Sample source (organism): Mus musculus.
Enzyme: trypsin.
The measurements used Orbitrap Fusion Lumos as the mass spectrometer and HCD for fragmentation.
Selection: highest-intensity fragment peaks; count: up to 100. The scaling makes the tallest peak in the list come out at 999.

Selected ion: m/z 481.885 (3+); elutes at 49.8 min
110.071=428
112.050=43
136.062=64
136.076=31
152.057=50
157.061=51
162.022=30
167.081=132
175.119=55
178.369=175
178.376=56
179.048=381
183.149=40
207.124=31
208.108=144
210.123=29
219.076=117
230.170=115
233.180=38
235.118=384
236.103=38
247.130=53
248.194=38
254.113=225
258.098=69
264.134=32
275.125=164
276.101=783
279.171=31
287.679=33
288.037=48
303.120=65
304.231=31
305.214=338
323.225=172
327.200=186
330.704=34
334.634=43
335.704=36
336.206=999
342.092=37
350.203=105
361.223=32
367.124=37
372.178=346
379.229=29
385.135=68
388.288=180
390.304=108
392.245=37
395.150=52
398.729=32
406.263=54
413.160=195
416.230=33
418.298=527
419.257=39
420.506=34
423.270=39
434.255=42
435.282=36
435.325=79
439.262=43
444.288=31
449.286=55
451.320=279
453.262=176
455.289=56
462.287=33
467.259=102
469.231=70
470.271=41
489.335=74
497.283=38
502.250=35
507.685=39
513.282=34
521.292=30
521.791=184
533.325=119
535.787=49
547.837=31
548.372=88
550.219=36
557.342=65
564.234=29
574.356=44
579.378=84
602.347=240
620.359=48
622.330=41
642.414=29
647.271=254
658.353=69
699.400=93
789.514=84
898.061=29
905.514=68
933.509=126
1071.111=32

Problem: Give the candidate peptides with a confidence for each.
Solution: (+304.21)-LDS(+79.97)PPHHPC(+57.02), 99%

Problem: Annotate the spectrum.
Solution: 110.071 is imm H, 179.048 is y(1), 276.101 is y(2), 305.214 is intact tag, 372.178 is int PHH, 390.304 is a(1), 395.150 is y(3)-H2O, 413.160 is y(3), 418.298 is b(1), 467.259 is b(6)-H3PO4²⁺, 469.231 is int PPHH, 533.325 is b(2), 535.787 is b(7)-H3PO4²⁺, 550.219 is y(4), 602.347 is b(3)-H3PO4, 647.271 is y(5), 699.400 is b(4)-H3PO4, 933.509 is b(6)-H3PO4